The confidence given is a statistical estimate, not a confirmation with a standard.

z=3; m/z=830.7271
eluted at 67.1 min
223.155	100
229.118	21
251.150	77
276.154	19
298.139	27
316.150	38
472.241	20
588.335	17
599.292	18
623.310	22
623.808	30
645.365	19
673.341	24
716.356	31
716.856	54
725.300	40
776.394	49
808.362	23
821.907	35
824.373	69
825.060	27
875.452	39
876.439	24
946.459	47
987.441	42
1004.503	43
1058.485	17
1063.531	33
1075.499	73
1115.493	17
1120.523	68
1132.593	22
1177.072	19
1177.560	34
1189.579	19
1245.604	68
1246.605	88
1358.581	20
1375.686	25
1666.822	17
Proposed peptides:
- HIDC(cam)AQVYQNEKEVGMALQEK, probability 99%
Molecular formula: C105H168N30O36S2; Explained intensity: 51%; Cleavages seen: 12 of 20; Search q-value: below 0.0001; Taxon: Cricetulus griseus; Observed mass: 2489.159 Da; Stretches of unproven order: D3-Q6, N10-E11, G15-M16, A17-Q19, E20-K21
Fragment annotation:
mz,ion
223.155,a2
251.150,b2
824.373,b7
1120.523,y19++
776.394,y7
1004.503,y9
987.441,b8
725.300,b6
875.452,y8
825.060,prec-NH3+++
1375.686,y12
808.362,b13++
1132.593,y10
229.118,internal ID
1358.581,b11
1177.072,y20++
276.154,y2
588.335,y5
1115.493,b9
1666.822,y14

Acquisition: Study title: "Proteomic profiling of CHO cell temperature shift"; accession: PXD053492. organism=Cricetulus griseus. Sample conditions: strain: CHO-K1 (monoclonal antibody producing); material: cells; medium: SFM-II; treatment: 37 °C (no shift). Protease: trypsin. Which instrument and fragmentation? Orbitrap Eclipse and HCD.